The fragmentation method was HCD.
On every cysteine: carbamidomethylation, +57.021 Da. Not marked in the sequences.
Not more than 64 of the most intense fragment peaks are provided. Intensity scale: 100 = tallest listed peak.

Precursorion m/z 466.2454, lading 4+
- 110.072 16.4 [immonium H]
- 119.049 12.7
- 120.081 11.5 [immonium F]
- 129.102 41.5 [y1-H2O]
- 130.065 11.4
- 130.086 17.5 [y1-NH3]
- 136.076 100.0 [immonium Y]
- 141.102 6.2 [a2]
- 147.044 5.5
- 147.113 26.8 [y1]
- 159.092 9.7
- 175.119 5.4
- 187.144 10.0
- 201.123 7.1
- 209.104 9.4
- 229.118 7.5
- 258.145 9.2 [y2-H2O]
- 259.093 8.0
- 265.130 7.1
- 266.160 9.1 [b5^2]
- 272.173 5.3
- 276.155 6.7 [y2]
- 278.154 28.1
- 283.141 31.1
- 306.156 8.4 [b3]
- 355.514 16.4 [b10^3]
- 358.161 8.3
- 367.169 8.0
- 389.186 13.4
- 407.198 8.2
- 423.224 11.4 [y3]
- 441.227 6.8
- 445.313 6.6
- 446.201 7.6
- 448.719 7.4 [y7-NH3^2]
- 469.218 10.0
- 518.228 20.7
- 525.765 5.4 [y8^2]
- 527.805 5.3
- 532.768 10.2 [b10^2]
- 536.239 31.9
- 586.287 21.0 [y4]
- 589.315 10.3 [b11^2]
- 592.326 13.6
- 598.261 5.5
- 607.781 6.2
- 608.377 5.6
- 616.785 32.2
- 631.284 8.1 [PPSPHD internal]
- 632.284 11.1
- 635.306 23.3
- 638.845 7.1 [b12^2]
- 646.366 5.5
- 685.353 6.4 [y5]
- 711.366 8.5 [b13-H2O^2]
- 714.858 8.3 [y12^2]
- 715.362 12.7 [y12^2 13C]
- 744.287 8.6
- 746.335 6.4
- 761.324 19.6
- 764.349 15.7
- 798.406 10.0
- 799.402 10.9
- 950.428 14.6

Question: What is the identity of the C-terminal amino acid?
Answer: Lysine, K.

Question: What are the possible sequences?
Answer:
* PAHKPPSPHDLVYFEK (near certain)

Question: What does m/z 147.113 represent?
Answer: m/z 147.113 is y1: the last residue (K), charge 1+.

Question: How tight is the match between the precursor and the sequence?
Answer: Calculated m/z 466.2453 implies an error of +0.1 ppm.